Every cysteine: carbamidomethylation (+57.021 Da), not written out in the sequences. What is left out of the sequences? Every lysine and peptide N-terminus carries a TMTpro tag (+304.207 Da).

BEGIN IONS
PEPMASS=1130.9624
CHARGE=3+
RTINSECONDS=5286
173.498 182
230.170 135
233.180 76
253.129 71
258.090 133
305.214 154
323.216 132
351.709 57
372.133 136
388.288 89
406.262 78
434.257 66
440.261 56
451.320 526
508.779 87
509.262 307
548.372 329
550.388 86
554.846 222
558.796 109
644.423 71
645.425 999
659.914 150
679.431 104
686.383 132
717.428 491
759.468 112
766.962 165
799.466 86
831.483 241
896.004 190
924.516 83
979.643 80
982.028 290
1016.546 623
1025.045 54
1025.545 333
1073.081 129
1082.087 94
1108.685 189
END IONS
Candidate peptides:
* EKIEPIDVEEGDSIVLPCNPPK - almost certain, 99%
Molecular formula: C132[13C]21H251N29[15N]6O47S
Precursor error: +2.4 ppm
Explained intensity: 79%
Order taken from the database: K2-I3, P5-I6, V15-L16, P17-C18
Fragment ions: 451.320 is y(1), 548.372 is y(2), 645.425 is y(3), 323.216 is y(3)^2+, 759.468 is y(4), 1016.546 is y(6), 508.779 is y(6)^2+, 434.257 is b(1), 979.643 is b(3), 1108.685 is b(4), 554.846 is b(4)^2+, 659.914 is b(6)^2+, 717.428 is b(7)^2+, 766.962 is b(8)^2+, 831.483 is b(9)^2+, 896.004 is b(10)^2+, 924.516 is b(11)^2+, 982.028 is b(12)^2+, 1025.545 is b(13)^2+, 1082.087 is b(14)^2+, 1073.081 is b(14)-H2O^2+, 406.262 is a(1), 258.090 is internal PC, 372.133 is internal PCN, 305.214 is tag ion

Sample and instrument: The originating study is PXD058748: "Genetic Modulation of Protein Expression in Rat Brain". The biological material was derived from Rattus norvegicus. Experimental condition: material: whole brain. The sample was digested using trypsin. Note that the data were acquired on Orbitrap Fusion with HCD fragmentation.